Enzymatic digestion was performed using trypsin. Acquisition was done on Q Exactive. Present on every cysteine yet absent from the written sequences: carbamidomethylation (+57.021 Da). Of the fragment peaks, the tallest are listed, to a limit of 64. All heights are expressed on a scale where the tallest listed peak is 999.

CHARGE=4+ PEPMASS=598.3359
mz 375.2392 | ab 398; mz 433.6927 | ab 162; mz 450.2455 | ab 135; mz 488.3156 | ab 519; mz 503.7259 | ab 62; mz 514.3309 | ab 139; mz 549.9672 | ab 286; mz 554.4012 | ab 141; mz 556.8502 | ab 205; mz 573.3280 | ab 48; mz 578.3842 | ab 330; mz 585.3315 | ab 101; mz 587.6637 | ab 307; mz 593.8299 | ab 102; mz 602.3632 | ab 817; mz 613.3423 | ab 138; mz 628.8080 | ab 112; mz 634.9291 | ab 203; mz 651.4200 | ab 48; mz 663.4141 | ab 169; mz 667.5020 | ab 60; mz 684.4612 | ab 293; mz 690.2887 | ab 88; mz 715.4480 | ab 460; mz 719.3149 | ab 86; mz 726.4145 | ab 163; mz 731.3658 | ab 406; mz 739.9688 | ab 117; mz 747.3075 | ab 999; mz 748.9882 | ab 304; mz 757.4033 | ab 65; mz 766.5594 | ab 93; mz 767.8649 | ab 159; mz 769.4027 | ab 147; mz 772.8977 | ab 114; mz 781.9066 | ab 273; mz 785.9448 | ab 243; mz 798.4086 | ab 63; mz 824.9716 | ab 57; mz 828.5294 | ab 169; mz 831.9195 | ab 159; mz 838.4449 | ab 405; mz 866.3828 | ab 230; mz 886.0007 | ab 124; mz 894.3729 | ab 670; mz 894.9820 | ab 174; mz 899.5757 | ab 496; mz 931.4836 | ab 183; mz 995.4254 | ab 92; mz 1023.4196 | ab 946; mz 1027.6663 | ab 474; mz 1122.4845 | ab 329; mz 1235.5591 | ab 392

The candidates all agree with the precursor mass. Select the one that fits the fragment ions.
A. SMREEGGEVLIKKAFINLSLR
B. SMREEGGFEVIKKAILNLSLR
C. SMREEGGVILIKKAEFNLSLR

Candidate B. How many b and y ions does each candidate match? 8 for A, 21 for B and 6 for C.

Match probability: 0.99
Fragment assignments: 375.2392: y3 | 488.3156: y4 | 514.3309: y9++ | 578.3842: y10++ | 585.3315: y5-NH3 | 593.8299: p-H2O++++ | 602.3632: y5 | 634.9291: y11++ | 684.4612: y12++ | 690.2887: b6 | 715.4480: y6 | 719.3149: a7 | 739.9688: y13-H2O++ | 747.3075: b7 | 748.9882: y13++ | 772.8977: b14-H2O++ | 781.9066: b14++ | 828.5294: y7 | 838.4449: b15++ | 866.3828: a8 | 894.3729: b8 | 894.9820: b16++ | 899.5757: y8 | 995.4254: a9 | 1023.4196: b9 | 1027.6663: y9 | 1122.4845: b10 | 1235.5591: b11